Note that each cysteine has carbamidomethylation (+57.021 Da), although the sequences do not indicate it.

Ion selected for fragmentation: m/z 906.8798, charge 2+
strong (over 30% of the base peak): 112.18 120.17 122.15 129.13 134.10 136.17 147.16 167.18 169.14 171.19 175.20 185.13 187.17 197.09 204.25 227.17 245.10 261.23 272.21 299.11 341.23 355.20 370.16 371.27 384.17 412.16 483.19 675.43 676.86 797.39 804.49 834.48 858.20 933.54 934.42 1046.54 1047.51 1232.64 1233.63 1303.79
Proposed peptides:
1. GS(ph)GDLAGELEELEEER [99%]
Modified residues: phosphorylation on S2; Elemental formula: C70H114N19O35P; Backbone bonds with an ion: 7 of 15; Precursor neutral mass: 1811.745 Da; Order taken from the database: G1-L5, G7-E8, L12-E15
Peaks accounted for:
y1 175.20
a2 197.09
b4-H3PO4 299.11
y5 675.43
y6 804.49
parent-H3PO4++ 858.20
y7 933.54
y8 1046.54
y8 13C 1047.51
y10 1232.64
y10 13C 1233.63
y11 1303.79

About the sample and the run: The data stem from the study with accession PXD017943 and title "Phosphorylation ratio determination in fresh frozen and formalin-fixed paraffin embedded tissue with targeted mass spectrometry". The sample was obtained from Homo sapiens. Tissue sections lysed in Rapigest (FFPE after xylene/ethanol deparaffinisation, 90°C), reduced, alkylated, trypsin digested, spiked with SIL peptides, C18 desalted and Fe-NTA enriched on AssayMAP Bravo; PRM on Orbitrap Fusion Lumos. Sample details: material: formalin-fixed paraffin-embedded brain tissue; clinical group: normal brain. The spectra were recorded on Orbitrap Fusion Lumos. The fragment scans are low resolution (about ±0.5 m/z).